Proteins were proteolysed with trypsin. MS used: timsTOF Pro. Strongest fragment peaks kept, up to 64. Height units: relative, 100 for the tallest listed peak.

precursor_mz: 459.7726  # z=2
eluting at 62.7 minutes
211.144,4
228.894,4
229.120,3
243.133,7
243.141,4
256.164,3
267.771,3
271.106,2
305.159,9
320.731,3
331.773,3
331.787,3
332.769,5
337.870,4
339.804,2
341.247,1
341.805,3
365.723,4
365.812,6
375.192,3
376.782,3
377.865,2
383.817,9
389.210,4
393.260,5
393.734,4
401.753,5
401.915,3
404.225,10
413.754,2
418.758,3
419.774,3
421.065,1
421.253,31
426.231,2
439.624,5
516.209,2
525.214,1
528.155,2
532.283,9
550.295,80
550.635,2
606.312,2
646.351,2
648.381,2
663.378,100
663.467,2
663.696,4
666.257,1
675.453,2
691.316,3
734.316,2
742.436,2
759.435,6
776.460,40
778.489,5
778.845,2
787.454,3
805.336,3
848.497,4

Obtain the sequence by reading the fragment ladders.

The precursor's neutral mass is 917.531 Da, given m/z 459.7726 and charge 2+.

y fragments, read from the C-terminus, starting with one water and one proton (19.018):
y? 421.253: +402.235 = an unresolved gap
y? 550.295: +129.042 = E
y? 663.378: +113.083 = L/I
y? 776.460: +113.082 = L/I
End of the y ladder to MH+: 142.08 = tentatively A + A

Partial sequence: (142.08 Da)LLE(402.235 Da). Leu and Ile weigh the same, so both are written L.

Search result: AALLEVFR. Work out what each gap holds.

142.08 Da is AA, whose residues add up to 142.074.
402.235 Da is VFR, whose residues add up to 402.238.
The peptide's calculated mass is 917.533 Da.

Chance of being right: 99%
Peak labels: y5+ (663.378) | y4+ (550.295) | y6+ (776.460) | y3+ (421.253) | y3-NH3+ (404.225) | y4-H2O+ (532.283) | y2-NH3+ (305.159) | internal LE (243.133) | y6-NH3+ (759.435) | b3+ (256.164) | y5-NH3+ (646.351)